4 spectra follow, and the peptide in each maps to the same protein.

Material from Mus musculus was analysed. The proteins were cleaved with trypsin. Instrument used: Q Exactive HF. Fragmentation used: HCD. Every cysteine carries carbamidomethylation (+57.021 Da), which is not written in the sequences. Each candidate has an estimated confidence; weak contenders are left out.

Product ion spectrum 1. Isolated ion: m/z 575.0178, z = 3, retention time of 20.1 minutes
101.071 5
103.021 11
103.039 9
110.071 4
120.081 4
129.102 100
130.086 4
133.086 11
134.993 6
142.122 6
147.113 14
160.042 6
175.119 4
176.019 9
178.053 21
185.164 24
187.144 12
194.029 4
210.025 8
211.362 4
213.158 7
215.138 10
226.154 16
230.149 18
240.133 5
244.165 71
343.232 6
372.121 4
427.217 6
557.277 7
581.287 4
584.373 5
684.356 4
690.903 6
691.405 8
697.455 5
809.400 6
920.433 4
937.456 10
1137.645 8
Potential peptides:
- ITKPTIDEKIQLVPK [confident]
Peak labels:
mz,ion
147.113,y1
244.165,y2
584.373,y5
697.455,y6
215.138,b2
343.232,b3
690.903,b12^2+
129.102,y1-H2O
130.086,y1-NH3
226.154,y2-H2O
187.144,a2
427.217,PTID internal
684.356,PTIDEK internal
101.071,immonium Q
691.405,b12^2+ M+1

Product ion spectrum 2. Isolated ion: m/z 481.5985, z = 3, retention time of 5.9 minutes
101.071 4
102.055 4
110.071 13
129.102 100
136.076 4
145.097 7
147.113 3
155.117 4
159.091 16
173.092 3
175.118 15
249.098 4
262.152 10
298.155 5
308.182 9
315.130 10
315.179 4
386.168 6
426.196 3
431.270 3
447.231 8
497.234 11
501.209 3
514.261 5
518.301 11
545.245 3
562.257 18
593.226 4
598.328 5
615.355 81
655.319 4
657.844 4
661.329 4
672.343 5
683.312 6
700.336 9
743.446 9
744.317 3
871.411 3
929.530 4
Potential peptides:
- KAENAWKPSQKR [confident]
Peak labels:
mz,ion
175.118,y1
431.270,y3
518.301,y4
615.355,y5
308.182,y5^2+
743.446,y6
929.530,y7
657.844,y11^2+
514.261,b5
700.336,b6
598.328,y5-NH3
426.196,b4-NH3
497.234,b5-NH3
683.312,b6-NH3
672.343,a6
315.130,AEN internal
315.179,WK internal
386.168,AENA internal
501.209,ENAW internal
101.071,immonium Q
102.055,immonium E
159.091,immonium W

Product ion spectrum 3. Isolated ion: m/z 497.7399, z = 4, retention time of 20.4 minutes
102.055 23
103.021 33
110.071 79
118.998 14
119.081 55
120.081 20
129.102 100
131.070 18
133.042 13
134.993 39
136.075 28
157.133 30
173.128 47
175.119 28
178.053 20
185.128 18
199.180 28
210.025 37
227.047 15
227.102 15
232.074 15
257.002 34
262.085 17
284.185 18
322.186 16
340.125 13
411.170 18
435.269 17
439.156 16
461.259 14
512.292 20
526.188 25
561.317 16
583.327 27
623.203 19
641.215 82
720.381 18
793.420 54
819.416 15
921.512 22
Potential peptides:
- DSHADDPESIKTQELFR [confident]
Peak labels:
mz,ion
175.119,y1
322.186,y2
435.269,y3
793.420,y6
921.512,y7
461.259,y7^2+
561.317,y9^2+
340.125,b3
526.188,b5
641.215,b6
623.203,b6-H2O
439.156,HADD internal
102.055,immonium E
110.071,immonium H
120.081,immonium F

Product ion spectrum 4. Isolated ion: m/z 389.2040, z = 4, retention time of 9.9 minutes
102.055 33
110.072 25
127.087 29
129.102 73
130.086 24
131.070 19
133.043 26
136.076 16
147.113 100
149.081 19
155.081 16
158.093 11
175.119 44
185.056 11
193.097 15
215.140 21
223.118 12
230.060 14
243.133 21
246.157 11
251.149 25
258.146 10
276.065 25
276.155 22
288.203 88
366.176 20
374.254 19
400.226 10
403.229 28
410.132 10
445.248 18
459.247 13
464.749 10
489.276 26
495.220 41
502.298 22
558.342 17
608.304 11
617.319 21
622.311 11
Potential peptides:
- LHDELEEAKDKAR [confident]
Peak labels:
mz,ion
175.119,y1
246.157,y2
374.254,y3
489.276,y4
251.149,b2
366.176,b3
495.220,b4
608.304,b5
158.093,y1-NH3
400.226,y7-H2O^2+
464.749,y8-H2O^2+
102.055,immonium E
110.072,immonium H

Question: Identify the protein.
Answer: Eukaryotic translation initiation factor 4 gamma 3 (Eif4g3, Q80XI3).